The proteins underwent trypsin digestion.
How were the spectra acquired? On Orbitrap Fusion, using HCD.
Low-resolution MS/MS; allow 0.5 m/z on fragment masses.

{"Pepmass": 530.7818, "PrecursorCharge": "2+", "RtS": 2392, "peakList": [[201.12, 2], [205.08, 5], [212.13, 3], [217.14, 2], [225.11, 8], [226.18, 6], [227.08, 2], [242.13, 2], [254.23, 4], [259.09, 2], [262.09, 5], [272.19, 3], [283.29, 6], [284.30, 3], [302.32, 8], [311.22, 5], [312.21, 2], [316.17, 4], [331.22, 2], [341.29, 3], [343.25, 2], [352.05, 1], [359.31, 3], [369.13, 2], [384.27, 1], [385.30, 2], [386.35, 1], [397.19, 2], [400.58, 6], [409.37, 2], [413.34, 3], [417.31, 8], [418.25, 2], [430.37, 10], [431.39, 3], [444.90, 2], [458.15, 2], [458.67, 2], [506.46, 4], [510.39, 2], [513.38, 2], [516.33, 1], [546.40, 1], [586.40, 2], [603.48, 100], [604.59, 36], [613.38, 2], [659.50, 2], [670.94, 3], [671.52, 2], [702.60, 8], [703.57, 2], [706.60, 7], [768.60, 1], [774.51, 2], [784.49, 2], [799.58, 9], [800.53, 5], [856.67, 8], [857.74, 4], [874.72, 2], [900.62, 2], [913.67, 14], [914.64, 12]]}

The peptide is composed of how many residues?
Number of residues: 10.

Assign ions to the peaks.
m/z 506.46: y4
m/z 603.48: y5 +P
m/z 302.32: y5++
m/z 702.60: y6 +V
m/z 799.58: y7 +P
m/z 913.67: y9 +GG
m/z 359.31: b4
m/z 341.29: b4-H2O
m/z 430.37: a5
m/z 604.59: y5 13C
m/z 703.57: y6 13C
m/z 800.53: y7 13C

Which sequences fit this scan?
1. FGGPVPYRPA	99%